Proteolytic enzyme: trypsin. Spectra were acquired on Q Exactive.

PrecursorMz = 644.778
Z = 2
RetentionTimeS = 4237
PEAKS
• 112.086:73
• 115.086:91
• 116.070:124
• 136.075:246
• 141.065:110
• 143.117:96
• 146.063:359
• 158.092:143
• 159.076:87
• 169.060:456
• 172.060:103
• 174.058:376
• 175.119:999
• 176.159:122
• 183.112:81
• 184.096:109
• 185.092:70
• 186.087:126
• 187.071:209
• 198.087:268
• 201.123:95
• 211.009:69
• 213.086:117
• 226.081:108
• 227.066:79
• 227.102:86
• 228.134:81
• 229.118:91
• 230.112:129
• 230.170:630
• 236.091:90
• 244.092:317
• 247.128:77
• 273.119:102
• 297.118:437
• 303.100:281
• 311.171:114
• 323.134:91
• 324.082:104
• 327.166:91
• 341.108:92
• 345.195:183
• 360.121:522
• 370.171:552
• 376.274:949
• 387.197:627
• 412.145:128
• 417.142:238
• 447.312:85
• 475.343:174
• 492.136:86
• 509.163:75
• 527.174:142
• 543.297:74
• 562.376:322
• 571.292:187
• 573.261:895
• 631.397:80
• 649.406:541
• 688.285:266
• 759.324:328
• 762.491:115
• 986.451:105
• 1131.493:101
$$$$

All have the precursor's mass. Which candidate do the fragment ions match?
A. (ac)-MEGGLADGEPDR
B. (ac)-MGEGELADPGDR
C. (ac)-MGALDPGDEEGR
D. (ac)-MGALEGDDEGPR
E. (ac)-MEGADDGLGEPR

A, namely (ac)-MEGGLADGEPDR. Matched b and y fragment ions: 10 for A, 4 for B, 3 for C, 4 for D and 5 for E.

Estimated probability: 0.99
Interpreted peaks: 175.12 is y1, 573.26 is y5, 387.20 is y3, 370.17 is y3-NH3, 360.12 is b3, 169.06 is EG-H2O internal, 174.06 is b1, 146.06 is a1, 759.32 is y7, 244.09 is EGG internal, 303.10 is b2, 688.29 is y6, 417.14 is b4, 187.07 is EG internal, 158.09 is y1-NH3, 213.09 is PD internal, 226.08 is EGG-H2O internal, 986.45 is y10, 273.12 is y2-NH3, 159.08 is EG-CO internal, 227.10 is EP internal, 228.13 is GGL internal, 112.09 is Imm-R-NH3, 185.09 is PD-CO internal